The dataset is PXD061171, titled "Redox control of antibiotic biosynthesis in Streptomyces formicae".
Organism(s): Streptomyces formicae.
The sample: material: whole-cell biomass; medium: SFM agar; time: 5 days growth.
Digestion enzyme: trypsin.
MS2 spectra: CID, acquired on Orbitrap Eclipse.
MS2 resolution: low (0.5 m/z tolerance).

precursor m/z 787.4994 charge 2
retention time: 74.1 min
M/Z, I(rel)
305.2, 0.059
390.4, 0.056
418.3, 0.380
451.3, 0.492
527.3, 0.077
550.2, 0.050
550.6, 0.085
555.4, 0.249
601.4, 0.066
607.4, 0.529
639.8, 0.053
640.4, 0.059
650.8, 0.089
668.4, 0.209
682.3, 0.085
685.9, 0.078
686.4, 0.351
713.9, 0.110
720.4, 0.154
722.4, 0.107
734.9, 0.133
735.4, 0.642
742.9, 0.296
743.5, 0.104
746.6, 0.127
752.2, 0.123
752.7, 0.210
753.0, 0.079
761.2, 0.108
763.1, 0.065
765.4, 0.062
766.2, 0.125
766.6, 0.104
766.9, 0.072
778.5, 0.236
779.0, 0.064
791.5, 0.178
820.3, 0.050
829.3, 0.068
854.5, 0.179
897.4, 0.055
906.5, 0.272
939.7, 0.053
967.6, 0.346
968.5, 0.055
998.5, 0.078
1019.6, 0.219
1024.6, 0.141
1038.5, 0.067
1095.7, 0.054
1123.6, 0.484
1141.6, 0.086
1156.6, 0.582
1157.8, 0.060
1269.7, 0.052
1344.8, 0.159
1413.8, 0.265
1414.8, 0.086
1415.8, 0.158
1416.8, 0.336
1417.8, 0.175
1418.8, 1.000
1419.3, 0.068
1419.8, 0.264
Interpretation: [TMTpro]-LHLDALGVK[TMTpro]
Chance of being right: 0.99
Runners-up: none found
Elemental formula: C60[13C]14H126N14[15N]4O18; Monoisotopic mass: 1572.9849 Da; Precursor error: -0.4 ppm; Bond coverage: 8 of 8; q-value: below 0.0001; Protein: Adenosylhomocysteinase (ahcY, A0A291Q9P7); Protein positions: 449-457; Measured neutral mass: 1572.984 Da; Residues whose order the peaks leave open: none
Ions assigned: 451.3 y1 | 607.4 y3 | 720.4 y4 | 791.5 y5 | 906.5 y6 | 1019.6 y7 | 1156.6 y8 | 418.3 b1 | 555.4 b2 | 668.4 b3 | 854.5 b5 | 967.6 b6 | 1024.6 b7 | 1123.6 b8 | 765.4 b4-H2O | 390.4 a1 | 527.3 a2 | 640.4 a3 | 939.7 a6 | 1095.7 a8 | 778.5 p-H2O++ | 968.5 b6 M+1 | 1157.8 y8 M+1